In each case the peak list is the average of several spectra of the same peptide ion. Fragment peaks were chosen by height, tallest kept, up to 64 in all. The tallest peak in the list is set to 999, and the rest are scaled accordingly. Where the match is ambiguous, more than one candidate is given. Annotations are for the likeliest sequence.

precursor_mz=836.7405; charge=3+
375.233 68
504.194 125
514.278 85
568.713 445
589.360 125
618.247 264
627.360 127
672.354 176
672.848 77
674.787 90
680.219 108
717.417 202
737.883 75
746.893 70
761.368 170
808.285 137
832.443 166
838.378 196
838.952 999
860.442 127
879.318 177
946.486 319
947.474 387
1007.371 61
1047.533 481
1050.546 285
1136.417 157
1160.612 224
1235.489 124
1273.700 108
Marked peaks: 375.233 = y3, 589.360 = y5, 680.219 = b6, 717.417 = y7, 808.285 = b7, 832.443 = y8, 879.318 = b8, 946.486 = y9, 1007.371 = b9, 1047.533 = y10, 1136.417 = b10, 1160.612 = y11, 1235.489 = b11, 1273.700 = y12
Peptide candidates:
- M[+15.9949]IC[+57.0215]SGDQAQEVIITNDGATILSR: 0.99
Monoisotopic mass: 2507.1996 Da
Backbone bonds with an ion: 13 of 22

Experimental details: Sample species: Zea mays. Ion dissociation was performed by CID.